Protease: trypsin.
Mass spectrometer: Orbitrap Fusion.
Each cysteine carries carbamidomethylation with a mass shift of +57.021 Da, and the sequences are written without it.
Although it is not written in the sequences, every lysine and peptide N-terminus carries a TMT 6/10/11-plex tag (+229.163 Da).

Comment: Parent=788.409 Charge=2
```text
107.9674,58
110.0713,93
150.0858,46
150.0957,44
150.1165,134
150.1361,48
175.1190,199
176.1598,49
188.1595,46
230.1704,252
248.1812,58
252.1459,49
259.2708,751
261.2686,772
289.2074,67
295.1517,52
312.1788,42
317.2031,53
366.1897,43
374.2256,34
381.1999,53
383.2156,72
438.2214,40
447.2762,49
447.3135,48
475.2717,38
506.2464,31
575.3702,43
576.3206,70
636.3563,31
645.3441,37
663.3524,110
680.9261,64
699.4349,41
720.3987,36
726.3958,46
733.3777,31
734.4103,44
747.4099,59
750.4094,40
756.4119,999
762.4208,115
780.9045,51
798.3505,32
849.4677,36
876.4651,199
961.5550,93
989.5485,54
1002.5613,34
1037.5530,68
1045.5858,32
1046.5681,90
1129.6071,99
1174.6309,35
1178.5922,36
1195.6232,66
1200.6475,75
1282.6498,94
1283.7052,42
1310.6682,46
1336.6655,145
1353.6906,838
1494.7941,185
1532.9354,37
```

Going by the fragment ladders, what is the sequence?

The precursor at m/z 788.409 with charge 2+ has a neutral mass of 1574.803 Da.

Here is the y series, read from the C-terminus and starting from water plus a proton (19.018):
y1 175.1190: +156.1012 = R
y2 312.1788: +137.0598 = H
y3 383.2156: +71.0368 = A
What is left from the last y ion to MH+: 1192.60 = a gap, not read here

b ions: N-terminus first, starting mass one proton (1.007):
b1 317.2031: +316.1958 = S with the terminal +229.16
b2 374.2256: +57.0225 = G
b3 475.2717: +101.0461 = T
b4 576.3206: +101.0489 = T
b5 663.3524: +87.0318 = S
b6 762.4208: +99.0684 = V
b7 876.4651: +114.0443 = N
b8 989.5485: +113.0834 = L/I
b9 1046.5681: +57.0196 = G

The complement of y 383.2156 lies 147.03 from b 1046.5681: M(+15.99)

It matches SGTTSVNIGM[+15.9949]AHR, which is 1574.804 Da by calculation. The mass differences alone cannot distinguish L from I.

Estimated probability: 99%
Marked peaks: immonium H = 110.0713; y1 = 175.1190; cleaved tag = 230.1704; a1 = 289.2074; y2-NH3 = 295.1517; y2 = 312.1788; b1 = 317.2031; y3-NH3 = 366.1897; b2 = 374.2256; y3 = 383.2156; a3 = 447.2762; b3 = 475.2717; b4 = 576.3206; y6-CH4SO = 636.3563; b5-H2O = 645.3441; b5 = 663.3524; precursor-CH4SO 2+ = 756.4119; b6 = 762.4208; y8-CH4SO = 849.4677; b7 = 876.4651; a8 = 961.5550; b8 = 989.5485; y10-CH4SO = 1037.5530; b9 = 1046.5681; b10-CH4SO = 1129.6071; y12-CH4SO = 1195.6232; b11-CH4SO = 1200.6475